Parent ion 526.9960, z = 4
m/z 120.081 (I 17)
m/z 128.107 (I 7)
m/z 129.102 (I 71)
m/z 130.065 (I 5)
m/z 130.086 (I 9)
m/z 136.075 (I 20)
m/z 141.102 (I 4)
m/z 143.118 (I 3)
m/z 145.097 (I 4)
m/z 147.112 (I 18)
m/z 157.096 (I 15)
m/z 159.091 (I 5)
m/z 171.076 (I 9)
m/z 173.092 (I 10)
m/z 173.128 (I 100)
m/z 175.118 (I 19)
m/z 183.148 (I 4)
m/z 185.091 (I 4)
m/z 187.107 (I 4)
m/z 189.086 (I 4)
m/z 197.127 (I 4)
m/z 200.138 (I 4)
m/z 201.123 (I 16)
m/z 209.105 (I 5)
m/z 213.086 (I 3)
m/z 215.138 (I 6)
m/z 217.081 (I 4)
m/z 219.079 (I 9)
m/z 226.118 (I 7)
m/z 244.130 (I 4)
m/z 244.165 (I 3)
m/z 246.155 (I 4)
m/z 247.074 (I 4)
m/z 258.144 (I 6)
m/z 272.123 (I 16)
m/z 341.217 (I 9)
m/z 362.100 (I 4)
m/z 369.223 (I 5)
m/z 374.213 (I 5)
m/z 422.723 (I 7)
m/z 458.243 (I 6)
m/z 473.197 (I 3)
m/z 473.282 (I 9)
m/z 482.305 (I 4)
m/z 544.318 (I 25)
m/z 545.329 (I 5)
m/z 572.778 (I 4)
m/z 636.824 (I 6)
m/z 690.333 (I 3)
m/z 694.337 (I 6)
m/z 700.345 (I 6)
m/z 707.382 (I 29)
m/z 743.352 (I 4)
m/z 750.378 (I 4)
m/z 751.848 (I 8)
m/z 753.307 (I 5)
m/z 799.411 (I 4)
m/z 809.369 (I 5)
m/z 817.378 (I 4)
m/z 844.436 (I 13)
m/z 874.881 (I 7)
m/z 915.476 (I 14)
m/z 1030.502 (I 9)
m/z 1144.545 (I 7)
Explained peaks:
175.118: y1
246.155: y2
374.213: y3
473.282: y4
544.318: y5
707.382: y6
844.436: y7
422.723: y7++
915.476: y8
458.243: y8++
1030.502: y9
1144.545: y10
572.778: y10++
636.824: y11++
694.337: y12++
751.848: y13++
817.378: y14++
874.881: y15++
201.123: b2
258.144: b3
173.128: a2
129.102: int. GV-CO
157.096: int. GV
219.079: int. DM-CO
244.130: int. DK
247.074: int. DM
272.123: int. GVD
362.100: int. DMD
473.197: int. DDKN
136.075: Y immonium
Candidate sequences:
1. SLGVDMDDKNN[Deamidated]AHYAVQAR (good)
2. SLGVDMDDKN[Deamidated]NAHYAVQAR (speculative)
Bond coverage: 17 of 18
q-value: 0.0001
Protein's organism: Mus musculus
Measured neutral mass: 2103.955 Da
Residues the ladder does not order: S1-L2

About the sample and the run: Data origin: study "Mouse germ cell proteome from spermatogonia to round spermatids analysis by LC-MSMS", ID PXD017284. This one is from Mus musculus. Enzyme used for proteolysis: trypsin. Which instrument and fragmentation? Q Exactive HF and HCD.